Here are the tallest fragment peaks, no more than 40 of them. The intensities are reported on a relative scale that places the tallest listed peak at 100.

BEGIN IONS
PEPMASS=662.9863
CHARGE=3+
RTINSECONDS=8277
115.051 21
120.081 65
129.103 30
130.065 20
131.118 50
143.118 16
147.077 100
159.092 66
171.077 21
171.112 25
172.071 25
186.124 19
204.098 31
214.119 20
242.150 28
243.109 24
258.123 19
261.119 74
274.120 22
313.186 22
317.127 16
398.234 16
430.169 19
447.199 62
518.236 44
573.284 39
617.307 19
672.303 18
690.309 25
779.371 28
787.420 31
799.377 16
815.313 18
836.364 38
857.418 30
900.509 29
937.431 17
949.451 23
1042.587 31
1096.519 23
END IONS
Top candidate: LC(cam)GVFEK(cam)FITEEDTNK
Chance of being right: 35%
Observed mass: 1985.937 Da
Interpreted peaks: 120.081 = immonium F, 129.103 = y1-H2O, 274.120 = b2, 779.371 = y12(2+), 836.364 = y7, 857.418 = y14(2+), 937.431 = y15(2+), 949.451 = y8, 1096.519 = y9

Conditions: A survey of the proteomes of about 100 taxonomically diverse organisms from all kingdoms of life (bacteria, archaea, protists, fungi, plants, animals), measured with one standardized workflow using a microstructured chromatography column. Eukaryotic digests were split into 8 high-pH reversed-phase fractions, while prokaryotes were measured as single runs. The data are used to compare proteome composition across species and to train peptide property prediction. Sample conditions: organism: Gallus gallus; fraction: high-pH fraction 7. Proteins were subjected to digestion with trypsin. Which instrument and fragmentation? Q Exactive and HCD.